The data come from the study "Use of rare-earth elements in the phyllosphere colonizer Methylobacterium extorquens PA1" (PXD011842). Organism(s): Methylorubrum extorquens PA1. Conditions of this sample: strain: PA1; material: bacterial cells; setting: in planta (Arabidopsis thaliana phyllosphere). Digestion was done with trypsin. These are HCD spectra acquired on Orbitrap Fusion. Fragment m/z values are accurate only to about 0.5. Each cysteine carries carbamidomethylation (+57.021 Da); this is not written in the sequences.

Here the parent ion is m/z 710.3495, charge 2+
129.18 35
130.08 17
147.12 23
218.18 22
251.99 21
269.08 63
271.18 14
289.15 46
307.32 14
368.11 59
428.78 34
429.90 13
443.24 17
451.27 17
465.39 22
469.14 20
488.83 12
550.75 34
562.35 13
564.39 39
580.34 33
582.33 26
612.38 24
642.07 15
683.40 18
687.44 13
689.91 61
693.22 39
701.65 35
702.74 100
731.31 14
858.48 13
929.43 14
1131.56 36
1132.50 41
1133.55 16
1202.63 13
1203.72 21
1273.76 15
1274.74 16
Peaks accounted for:
- y1 +K, 147.12
- y2 +A, 218.18
- y3 +A, 289.15
- y6 +ASD, 562.35
- y11, 1132.50
- b7, 858.48
- b8 +A, 929.43
- b8++, 465.39
- b10 +SD, 1131.56
- b11 +A, 1202.63
- y1-H2O, 129.18
- y3-H2O or b2-NH3, 271.18
- precursor-H2O++, 701.65
- y11 isotope, 1133.55
Best hit: MRAEIEQASDAAK
Reliability: 0.99
PTMs: none
Chemical formula: C57H98N18O22S
Precursor mass error: +1.5 ppm
Share of listed intensity explained: 31%
Bonds covered: 6 of 12
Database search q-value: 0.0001
Protein match: Peptide chain release factor 2 (prfB, A0AAX3W9U9)
Precursor neutral mass: 1418.684 Da